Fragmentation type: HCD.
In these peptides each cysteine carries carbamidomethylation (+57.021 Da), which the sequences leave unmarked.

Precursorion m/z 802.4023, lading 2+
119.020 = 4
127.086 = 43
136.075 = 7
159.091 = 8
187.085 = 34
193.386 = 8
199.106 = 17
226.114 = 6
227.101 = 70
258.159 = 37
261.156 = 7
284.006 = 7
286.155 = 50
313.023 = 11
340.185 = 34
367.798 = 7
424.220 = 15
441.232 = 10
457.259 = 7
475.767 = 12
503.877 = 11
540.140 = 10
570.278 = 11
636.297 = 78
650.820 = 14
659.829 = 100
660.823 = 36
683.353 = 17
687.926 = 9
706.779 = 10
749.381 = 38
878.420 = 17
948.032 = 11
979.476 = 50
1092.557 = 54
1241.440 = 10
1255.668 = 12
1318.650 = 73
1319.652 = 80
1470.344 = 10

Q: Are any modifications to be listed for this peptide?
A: Negative.

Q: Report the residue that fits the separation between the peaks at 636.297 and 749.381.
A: Between the peaks lies a gap of 113.084, matching leucine or isoleucine (L/I), for which the residue mass is 113.084.

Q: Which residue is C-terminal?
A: The residue is lysine (K).

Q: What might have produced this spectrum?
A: VWPELTELPDYNK
Confidence: secure, 99%
Also possible: none in contention

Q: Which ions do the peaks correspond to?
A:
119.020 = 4 none
127.086 = 43 none
136.075 = 7 imm Y
159.091 = 8 imm W
187.085 = 34 none
193.386 = 8 none
199.106 = 17 int. PE-28
226.114 = 6 none
227.101 = 70 int. PE
258.159 = 37 a2
261.156 = 7 y2
284.006 = 7 none
286.155 = 50 b2
313.023 = 11 none
340.185 = 34 int. PEL
367.798 = 7 none
424.220 = 15 y3
441.232 = 10 int. PELT
457.259 = 7 none
475.767 = 12 none
503.877 = 11 none
540.140 = 10 none
570.278 = 11 int. PELTE
636.297 = 78 y5
650.820 = 14 y11-18(2+)
659.829 = 100 y11(2+)
660.823 = 36 none
683.353 = 17 none
687.926 = 9 none
706.779 = 10 none
749.381 = 38 y6
878.420 = 17 y7
948.032 = 11 none
979.476 = 50 y8
1092.557 = 54 y9
1241.440 = 10 none
1255.668 = 12 none
1318.650 = 73 y11
1319.652 = 80 y11 isotope
1470.344 = 10 none

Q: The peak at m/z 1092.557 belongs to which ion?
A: The m/z 1092.557 peak is y9, meaning the last 9 residues (LTELPDYNK), charge 1+.

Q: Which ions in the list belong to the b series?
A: b2.

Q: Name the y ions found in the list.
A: y2, y3, y5, y6, y7, y8, y9 and y11.